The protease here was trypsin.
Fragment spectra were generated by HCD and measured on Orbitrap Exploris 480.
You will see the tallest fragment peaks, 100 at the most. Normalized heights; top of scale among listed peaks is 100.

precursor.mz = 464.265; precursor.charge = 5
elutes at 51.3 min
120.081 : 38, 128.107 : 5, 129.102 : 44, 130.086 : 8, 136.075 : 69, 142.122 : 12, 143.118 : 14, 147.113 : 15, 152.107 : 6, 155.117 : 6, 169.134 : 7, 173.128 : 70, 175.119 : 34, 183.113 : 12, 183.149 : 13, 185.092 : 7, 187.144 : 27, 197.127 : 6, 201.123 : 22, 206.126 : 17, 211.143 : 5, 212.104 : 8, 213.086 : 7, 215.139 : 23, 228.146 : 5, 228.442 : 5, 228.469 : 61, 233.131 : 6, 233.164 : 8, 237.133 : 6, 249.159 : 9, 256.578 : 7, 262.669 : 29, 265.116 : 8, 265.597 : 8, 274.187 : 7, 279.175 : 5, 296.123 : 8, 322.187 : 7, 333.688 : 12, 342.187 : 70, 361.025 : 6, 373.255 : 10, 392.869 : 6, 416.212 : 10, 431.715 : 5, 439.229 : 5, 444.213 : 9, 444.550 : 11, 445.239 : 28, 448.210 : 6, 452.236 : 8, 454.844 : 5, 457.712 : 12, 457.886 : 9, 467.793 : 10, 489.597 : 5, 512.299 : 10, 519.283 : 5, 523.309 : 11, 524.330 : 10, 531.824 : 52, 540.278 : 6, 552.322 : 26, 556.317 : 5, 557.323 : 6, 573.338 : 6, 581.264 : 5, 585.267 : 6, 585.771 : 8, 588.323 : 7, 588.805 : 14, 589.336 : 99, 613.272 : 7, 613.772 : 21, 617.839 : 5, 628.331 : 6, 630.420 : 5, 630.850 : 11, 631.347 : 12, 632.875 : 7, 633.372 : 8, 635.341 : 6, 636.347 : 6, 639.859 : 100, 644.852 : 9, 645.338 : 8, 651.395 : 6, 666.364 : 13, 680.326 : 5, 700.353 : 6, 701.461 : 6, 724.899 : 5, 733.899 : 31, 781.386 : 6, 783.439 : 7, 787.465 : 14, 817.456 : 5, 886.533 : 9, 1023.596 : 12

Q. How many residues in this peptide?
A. Length: 21 residues.

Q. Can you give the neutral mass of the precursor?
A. The neutral mass is 2316.289 Da, from (m/z − 1.00728) × 5.

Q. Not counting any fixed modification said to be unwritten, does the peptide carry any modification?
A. Modifications to report: none.

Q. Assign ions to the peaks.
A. 147.11: y1 | 445.24: y4 | 573.34: y5 | 787.47: y7 | 886.53: y8 | 1023.60: y9 | 512.30: y9++ | 632.88: y11++ | 733.90: y13++ | 489.60: y13+++ | 783.44: y14++ | 556.32: y15+++ | 589.34: y16+++ | 228.15: b2 | 342.19: b3 | 552.32: b5 | 651.40: b6 | 129.10: y1-H2O | 130.09: y1-NH3 | 724.90: y13-H2O++ | 633.37: b6-H2O | 524.33: a5

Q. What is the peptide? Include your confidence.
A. ARNPLVTVSDLQHVTLKPNSK - 0.99

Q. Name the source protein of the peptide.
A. Proline-rich protein 11 (PRR11, Q96HE9), residues 255 to 275.

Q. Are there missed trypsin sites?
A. It contains 1, located after R2.

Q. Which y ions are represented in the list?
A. y1, y4, y5, y7, y8, y9, y11, y13, y14, y15 and y16.